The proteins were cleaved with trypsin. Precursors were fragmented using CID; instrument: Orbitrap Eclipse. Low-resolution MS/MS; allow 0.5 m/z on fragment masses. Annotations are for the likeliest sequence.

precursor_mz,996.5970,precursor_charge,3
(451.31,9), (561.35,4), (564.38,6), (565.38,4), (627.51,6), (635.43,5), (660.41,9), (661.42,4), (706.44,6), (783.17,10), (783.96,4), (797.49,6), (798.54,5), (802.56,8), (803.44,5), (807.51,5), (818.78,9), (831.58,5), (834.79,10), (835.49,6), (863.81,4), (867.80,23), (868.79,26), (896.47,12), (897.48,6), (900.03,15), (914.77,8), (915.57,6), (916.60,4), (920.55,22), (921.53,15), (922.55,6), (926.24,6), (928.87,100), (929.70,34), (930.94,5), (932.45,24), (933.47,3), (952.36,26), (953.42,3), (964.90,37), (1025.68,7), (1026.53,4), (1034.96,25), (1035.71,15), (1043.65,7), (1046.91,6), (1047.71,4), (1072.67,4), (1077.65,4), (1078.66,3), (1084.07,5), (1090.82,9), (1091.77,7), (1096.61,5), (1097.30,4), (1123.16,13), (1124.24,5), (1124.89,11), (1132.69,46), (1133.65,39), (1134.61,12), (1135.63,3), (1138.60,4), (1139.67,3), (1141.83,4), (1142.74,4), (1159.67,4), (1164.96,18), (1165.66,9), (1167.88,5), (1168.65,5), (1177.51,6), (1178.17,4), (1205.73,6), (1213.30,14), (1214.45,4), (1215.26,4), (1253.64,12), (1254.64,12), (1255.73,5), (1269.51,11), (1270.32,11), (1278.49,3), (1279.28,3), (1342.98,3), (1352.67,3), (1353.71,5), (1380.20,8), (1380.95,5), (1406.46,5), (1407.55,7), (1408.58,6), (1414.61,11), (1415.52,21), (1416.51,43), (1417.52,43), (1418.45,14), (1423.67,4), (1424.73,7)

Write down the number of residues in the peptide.
19 residues in total.

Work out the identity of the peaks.
451.31 = y1, 564.38 = y2, 635.43 = y3, 706.44 = y4, 807.51 = y5, 920.55 = y6, 1035.71 = y7, 1132.69 = y8, 783.17 = y9 2+, 818.78 = y10 2+, 1164.96 = y16 2+, 561.35 = b2, 660.41 = b3, 797.49 = b4, 896.47 = b5, 1138.60 = b7, 1253.64 = b8, 1352.67 = b9, 1423.67 = b10, 928.87 = b11 2+, 1034.96 = b13 2+, 1269.51 = b18 2+ or y18-H2O 2+, 661.42 = b3 iso1, 897.48 = b5 iso1, 921.53 = y6 iso1, 1133.65 = y8 iso1, 1254.64 = b8 iso1

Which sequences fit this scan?
(tmtpro)-QQVHVELDVAK(tmtpro)PDLTAALK(tmtpro), almost certain

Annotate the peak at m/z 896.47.
The signal at m/z 896.47 is annotated b5: the first 5 residues (QQVHV), charge 1+.

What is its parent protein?
Glial fibrillary acidic protein (GFAP, P14136), residues 218 to 236.

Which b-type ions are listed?
b2, b3, b4, b5, b7, b8, b9, b10, b11 and b13.